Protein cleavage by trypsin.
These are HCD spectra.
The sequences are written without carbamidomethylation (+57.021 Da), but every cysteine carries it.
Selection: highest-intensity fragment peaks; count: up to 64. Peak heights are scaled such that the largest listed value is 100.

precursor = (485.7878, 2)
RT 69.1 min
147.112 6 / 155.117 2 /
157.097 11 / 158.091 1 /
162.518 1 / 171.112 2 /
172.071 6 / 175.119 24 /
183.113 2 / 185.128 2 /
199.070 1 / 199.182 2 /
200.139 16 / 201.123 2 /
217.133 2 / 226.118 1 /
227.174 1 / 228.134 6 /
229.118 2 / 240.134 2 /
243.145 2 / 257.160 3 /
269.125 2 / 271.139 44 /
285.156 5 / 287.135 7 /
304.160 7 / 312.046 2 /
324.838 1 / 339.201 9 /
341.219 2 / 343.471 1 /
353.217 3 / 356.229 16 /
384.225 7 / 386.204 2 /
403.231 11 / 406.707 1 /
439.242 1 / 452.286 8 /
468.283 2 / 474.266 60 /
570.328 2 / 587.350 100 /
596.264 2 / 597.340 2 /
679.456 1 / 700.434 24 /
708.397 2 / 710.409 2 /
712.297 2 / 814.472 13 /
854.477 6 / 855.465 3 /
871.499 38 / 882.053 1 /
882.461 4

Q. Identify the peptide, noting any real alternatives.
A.
  VGNIIAVER (confidence 99%)

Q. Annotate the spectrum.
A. 175.12 is y1, 304.16 is y2, 403.23 is y3, 474.27 is y4, 587.35 is y5, 700.43 is y6, 814.47 is y7, 871.50 is y8, 157.10 is b2, 271.14 is b3, 384.23 is b4, 158.09 is y1-NH3, 287.14 is y2-NH3, 386.20 is y3-NH3, 570.33 is y5-NH3, 854.48 is y8-NH3, 243.15 is a3, 356.23 is a4, 171.11 is AV internal, 172.07 is GN internal, 185.13 is IA internal, 199.18 is II-CO internal, 200.14 is NI-CO internal, 201.12 is VE-CO internal, 227.17 is II internal, 228.13 is NI internal, 229.12 is VE internal, 285.16 is GNI internal, 341.22 is NII internal

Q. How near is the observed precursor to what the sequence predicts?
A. That is an error of +0.3 ppm, since the calculated m/z is 485.7876.

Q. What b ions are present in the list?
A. b2, b3 and b4.